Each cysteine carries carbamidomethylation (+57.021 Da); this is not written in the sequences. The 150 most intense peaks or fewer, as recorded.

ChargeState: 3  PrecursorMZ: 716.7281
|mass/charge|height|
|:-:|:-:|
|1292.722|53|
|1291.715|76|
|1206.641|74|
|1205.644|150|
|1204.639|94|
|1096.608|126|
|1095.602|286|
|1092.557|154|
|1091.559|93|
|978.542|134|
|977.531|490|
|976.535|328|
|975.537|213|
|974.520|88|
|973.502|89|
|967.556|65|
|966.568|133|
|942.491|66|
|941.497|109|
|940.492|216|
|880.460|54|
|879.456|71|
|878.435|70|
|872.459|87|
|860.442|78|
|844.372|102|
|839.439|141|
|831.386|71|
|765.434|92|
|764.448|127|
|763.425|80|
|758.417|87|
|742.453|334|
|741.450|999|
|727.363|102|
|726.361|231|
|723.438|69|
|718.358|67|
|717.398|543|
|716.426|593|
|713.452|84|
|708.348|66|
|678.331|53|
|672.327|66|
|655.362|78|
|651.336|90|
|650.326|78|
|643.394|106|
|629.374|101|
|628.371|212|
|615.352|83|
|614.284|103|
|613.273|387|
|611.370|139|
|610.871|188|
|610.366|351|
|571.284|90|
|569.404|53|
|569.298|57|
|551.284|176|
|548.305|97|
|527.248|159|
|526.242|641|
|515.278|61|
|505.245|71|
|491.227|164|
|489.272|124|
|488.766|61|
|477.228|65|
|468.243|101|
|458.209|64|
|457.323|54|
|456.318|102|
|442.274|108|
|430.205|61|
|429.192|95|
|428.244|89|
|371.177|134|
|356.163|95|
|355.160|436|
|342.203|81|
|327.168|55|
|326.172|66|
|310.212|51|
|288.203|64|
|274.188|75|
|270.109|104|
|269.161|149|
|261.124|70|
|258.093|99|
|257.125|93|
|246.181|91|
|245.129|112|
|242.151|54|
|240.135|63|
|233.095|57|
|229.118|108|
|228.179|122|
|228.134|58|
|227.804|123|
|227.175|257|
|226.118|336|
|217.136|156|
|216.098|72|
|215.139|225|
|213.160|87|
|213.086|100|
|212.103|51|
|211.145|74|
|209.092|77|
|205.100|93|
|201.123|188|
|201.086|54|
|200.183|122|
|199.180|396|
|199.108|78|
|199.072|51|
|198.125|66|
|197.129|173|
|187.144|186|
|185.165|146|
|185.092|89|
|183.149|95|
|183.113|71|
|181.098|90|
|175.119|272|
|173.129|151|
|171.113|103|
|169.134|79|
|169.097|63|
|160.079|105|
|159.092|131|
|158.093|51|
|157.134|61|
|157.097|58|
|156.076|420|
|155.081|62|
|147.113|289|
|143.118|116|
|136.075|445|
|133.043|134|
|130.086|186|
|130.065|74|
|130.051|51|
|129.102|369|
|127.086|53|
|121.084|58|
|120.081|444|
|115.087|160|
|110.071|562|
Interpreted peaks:
ion	m/z
y1	156.076
y2	269.161
y3	429.192
y4	526.242
y5	613.273
y6	726.361
y7	839.439
y8	940.492
b4	428.244
b5	515.278
b6	628.371
b7	741.450
b9	966.568
b10	1095.602
b10^2	548.305
b12^2	655.362
y6-18	708.348
b2-17	169.097
b7-18	723.438
b12-18	1291.715
a7	713.452
internal PQE	355.160
internal PCL	371.177
internal LSPC	458.209
internal IPQE	468.243
imm(H)	110.071
imm(C(cam))	133.043
internal PQE+i	356.163
y4+i	527.248
b6+i	629.374
y6+i	727.363
b7+i	742.453
y8+i	941.497
b10+i	1096.608
b12-18+i	1292.722
Hits:
1) KGELSIIPQEITLLSPCLH | firm
Modified residues: only the fixed ones; Formula: C96H162N24O29S; Calculated monoisotopic mass: 2147.1660 Da; Mass error: -1.7 ppm; Explained intensity: 32%; Bond coverage: 14 of 18; Taxon: Mus musculus; Precursor neutral mass: 2147.162 Da; Specificity: one end was not made by the enzyme; Order not shown by the fragments: K1-L4, P8-Q9

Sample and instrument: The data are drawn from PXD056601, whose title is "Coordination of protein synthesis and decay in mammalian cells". Derived from Mus musculus. The digestion used trypsin. MS/MS on Orbitrap Exploris 480, fragmentation by HCD.